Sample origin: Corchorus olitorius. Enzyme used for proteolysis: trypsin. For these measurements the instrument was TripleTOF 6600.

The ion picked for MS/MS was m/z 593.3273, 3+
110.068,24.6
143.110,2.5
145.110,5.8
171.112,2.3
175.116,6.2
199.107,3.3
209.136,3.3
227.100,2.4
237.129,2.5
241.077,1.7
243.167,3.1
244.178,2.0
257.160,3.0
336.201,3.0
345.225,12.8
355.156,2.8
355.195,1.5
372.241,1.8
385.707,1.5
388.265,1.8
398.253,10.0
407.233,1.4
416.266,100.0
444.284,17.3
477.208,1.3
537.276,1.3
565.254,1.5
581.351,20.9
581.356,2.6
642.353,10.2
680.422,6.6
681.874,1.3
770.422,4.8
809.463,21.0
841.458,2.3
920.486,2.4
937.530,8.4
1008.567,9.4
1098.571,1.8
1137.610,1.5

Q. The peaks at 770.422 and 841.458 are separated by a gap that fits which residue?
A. Peak-to-peak difference 71.036; matches alanine (A), residue mass 71.037.

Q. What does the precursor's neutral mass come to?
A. That works out to 1776.960 Da: (m/z − 1.00728) × 3.

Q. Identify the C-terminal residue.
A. The residue is arginine (R).

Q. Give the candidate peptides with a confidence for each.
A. [iTRAQ4plex]-VATPEQAQEVHVAVR
Certainty: confident

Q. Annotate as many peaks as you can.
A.
intact tag: 145.110
internal-VA: 171.112
y1: 175.116
internal-TP: 199.107
b1: 244.178
y2-NH3: 257.160
internal-VHV: 336.201
y3: 345.225
a3: 388.265
b3-H2O: 398.253
b3: 416.266
y5: 581.351
b5: 642.353
y6: 680.422
b6: 770.422
y7: 809.463
b7: 841.458
y8-NH3: 920.486
y8: 937.530
y9: 1008.567
b9: 1098.571

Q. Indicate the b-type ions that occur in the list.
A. b1, b3, b5, b6, b7 and b9.

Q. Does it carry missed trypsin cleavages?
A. None present.